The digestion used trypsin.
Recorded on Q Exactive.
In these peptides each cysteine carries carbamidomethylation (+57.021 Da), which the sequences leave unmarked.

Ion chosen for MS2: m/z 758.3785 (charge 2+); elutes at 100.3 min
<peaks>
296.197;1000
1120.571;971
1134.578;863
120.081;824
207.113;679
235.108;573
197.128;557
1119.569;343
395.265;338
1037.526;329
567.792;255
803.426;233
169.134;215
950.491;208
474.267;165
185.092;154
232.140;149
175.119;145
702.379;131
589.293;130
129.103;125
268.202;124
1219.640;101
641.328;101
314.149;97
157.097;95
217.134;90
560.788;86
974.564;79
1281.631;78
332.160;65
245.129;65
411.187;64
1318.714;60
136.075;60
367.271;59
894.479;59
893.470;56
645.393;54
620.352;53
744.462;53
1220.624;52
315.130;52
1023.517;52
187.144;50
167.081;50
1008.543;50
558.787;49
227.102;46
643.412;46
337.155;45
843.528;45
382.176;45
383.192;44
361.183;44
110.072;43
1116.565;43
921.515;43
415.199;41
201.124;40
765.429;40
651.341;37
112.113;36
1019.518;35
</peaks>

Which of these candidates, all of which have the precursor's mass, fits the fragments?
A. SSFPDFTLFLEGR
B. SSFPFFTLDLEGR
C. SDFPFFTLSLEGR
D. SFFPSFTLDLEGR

D = SFFPSFTLDLEGR.

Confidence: high
Peak labels:
ion	m/z
y1	175.119
y2	232.140
y3	361.183
y4	474.267
y5	589.293
y6	702.379
y7	803.426
y8	950.491
y9	1037.526
y10	1134.578
y10++	567.792
y11++	641.328
b2	235.108
b3	382.176
y9-H2O	1019.518
y10-H2O	1116.565
y10-H2O++	558.787
a2	207.113
PS-CO internal	157.097
PS-H2O internal	167.081
PS internal	185.092
FP-CO internal	217.134
FP internal	245.129
FPS-H2O internal	314.149
FPS internal	332.160
Imm-F	120.081